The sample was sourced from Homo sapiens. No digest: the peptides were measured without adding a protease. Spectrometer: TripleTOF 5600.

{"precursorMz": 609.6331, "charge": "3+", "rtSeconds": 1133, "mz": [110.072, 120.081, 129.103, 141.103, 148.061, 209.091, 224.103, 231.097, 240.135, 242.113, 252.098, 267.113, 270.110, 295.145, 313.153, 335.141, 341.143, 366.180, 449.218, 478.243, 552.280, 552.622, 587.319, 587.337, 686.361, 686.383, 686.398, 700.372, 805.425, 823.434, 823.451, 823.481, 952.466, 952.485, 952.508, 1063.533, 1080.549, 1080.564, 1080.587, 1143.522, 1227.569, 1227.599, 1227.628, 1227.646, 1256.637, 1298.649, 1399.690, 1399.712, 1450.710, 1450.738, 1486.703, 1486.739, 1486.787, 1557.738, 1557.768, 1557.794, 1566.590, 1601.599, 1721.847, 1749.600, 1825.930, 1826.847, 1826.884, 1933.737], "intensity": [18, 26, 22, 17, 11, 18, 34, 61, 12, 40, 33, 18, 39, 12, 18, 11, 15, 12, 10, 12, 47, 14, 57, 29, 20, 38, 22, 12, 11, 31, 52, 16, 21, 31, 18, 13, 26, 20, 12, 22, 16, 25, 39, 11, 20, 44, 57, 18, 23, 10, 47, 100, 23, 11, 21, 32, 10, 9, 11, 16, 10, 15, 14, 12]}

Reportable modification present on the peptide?
None.

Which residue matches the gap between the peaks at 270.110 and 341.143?
Gap: 71.033 | Match: alanine (A) | Residue mass: 71.037

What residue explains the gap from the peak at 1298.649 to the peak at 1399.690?
Observed difference: 101.041. Matching residue: threonine (T). Residue mass: 101.048.

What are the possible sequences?
DGPASTAFQEHVSRIPD
ID confidence: 99%
Other possibilities: none found

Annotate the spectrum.
  110.07 immonium H
  120.08 immonium F
  231.10 y2+
  242.11 a3+
  252.10 b3-H2O+
  267.11 int. EH
  270.11 b3+
  313.15 a4+
  341.14 b4+
  366.18 int. EHV
  552.28 y15+++
  552.62 y15+++ M+1
  587.32 y5+
  686.38 y6+
  700.37 y12++
  805.43 y7-H2O+
  823.43 y7+
  952.49 y8+
  1063.53 y9-NH3+
  1080.55 y9+
  1227.60 y10+
  1298.65 y11+
  1399.69 y12+
  1486.74 y13+
  1557.77 y14+
  1826.88 prec+